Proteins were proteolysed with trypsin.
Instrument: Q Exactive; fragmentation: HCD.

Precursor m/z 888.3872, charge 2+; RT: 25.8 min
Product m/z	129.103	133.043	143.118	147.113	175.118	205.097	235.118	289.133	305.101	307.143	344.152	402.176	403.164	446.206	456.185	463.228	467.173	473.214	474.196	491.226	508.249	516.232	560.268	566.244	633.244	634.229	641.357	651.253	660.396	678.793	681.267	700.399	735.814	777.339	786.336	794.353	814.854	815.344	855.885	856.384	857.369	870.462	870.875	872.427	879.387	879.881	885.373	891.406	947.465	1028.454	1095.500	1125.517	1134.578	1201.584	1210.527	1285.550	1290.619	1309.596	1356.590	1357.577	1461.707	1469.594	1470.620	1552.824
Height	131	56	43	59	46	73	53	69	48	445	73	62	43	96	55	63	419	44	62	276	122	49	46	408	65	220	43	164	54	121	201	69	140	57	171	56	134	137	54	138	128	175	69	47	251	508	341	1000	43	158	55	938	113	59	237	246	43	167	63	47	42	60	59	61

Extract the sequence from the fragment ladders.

The 2+ precursor at m/z 888.3872 corresponds to a neutral mass of 1774.760 Da.

y series from the C-terminal end, starting value H2O + H+ (19.018):
y1 147.113: +128.095 = K
y2 307.143: +160.030 = C(+57.02)
y3 467.173: +160.030 = C(+57.02)
y4 566.244: +99.071 = V
y5 681.267: +115.023 = D
y6 794.353: +113.086 = L/I
y7 891.406: +97.053 = P
y8 1028.454: +137.048 = H
y9 1125.517: +97.063 = P
y10 1285.550: +160.033 = C(+57.02)
y11 1356.590: +71.040 = A
y12 1470.620: +114.030 = N
Whole peptide (MH+) minus the last y ion: 305.15 = an unresolved gap

The b ladder begins at 1.007 (a proton) and is read from the N-terminus:
b2 205.097: +204.090 = possibly F + G
b ion 491.226: +286.129 = an unresolved gap
b ion 651.253: +160.027 = C(+57.02)
b ion 885.373: +234.120 = possibly A + Y, or F + S, or H + P
b ion 1095.500: +210.127 = possibly L/I + P
b ion 1210.527: +115.027 = D
b ion 1309.596: +99.069 = V
Step from the last b ion to MH+ less water: 448.16 = an unresolved gap

Between the cleavages of b 205.097 and y 1470.620, by the precursor mass: 101.06 = T

Partial sequence: [204.090]TNAC(cam)PHPLDVC(cam)C(cam)K. L = Leu or Ile.

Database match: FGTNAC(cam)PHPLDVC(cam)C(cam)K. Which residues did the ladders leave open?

FG weighs 204.090, for the gap of 204.090.
Total: 1774.759 Da calculated, 1774.760 Da from the precursor.

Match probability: 0.99
Peak identities: [(129.103, "y1-18"), (133.043, "C(cam) immonium"), (147.113, "y1"), (205.097, "b2"), (235.118, "PH internal"), (289.133, "y2-18"), (307.143, "y2"), (402.176, "b4-18"), (403.164, "b4-17"), (446.206, "y7(2+)"), (463.228, "a5"), (467.173, "y3"), (473.214, "b5-18"), (474.196, "b5-17"), (491.226, "b5"), (566.244, "y4"), (633.244, "b6-18"), (634.229, "b6-17"), (651.253, "b6"), (678.793, "y11(2+)"), (681.267, "y5"), (735.814, "y12(2+)"), (786.336, "y13(2+)"), (794.353, "y6"), (814.854, "y14(2+)"), (815.344, "b14(2+)"), (857.369, "a8"), (879.387, "precursor-18(2+)"), (879.881, "precursor-17(2+)"), (885.373, "b8"), (891.406, "y7"), (1028.454, "y8"), (1095.500, "b10"), (1125.517, "y9"), (1210.527, "b11"), (1285.550, "y10"), (1309.596, "b12"), (1356.590, "y11"), (1470.620, "y12")]